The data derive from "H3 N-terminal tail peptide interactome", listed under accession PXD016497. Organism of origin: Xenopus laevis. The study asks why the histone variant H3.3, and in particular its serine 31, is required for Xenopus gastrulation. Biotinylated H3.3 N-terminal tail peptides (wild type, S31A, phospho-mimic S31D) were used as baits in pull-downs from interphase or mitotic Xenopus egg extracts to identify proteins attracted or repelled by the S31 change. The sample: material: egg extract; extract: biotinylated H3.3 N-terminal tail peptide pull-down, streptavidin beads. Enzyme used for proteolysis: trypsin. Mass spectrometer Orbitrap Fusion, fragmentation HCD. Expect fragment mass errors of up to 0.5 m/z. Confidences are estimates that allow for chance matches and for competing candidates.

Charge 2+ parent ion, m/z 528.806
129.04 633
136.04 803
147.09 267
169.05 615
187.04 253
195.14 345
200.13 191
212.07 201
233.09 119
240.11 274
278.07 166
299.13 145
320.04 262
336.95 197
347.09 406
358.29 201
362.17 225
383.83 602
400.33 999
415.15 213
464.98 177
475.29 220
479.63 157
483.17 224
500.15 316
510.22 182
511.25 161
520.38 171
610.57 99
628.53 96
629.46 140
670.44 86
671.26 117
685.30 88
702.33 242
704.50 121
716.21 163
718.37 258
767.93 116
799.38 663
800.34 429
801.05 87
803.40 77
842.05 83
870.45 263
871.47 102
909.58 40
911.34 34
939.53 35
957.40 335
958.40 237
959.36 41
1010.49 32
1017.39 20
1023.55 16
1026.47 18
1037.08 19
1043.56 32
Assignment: VSAPNLLNTK
How sure: confident, 99%
Mods: none
Monoisotopic mass: 1055.5975 Da
Explained intensity: 46%
Bonds covered: 7 of 9
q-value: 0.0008
Order not fixed by the main ion series: N5-L6, N8-T9
Identified fragments:
147.09  y1
362.17  y3
475.29  y4
702.33  y6
799.38  y7
400.33  y7++
870.45  y8
957.40  y9
187.04  b2
129.04  y1-H2O
685.30  y6-NH3
939.53  y9-H2O
169.05  b2-H2O
240.11  b3-H2O
800.34  y7 13C
871.47  y8 13C
958.40  y9 13C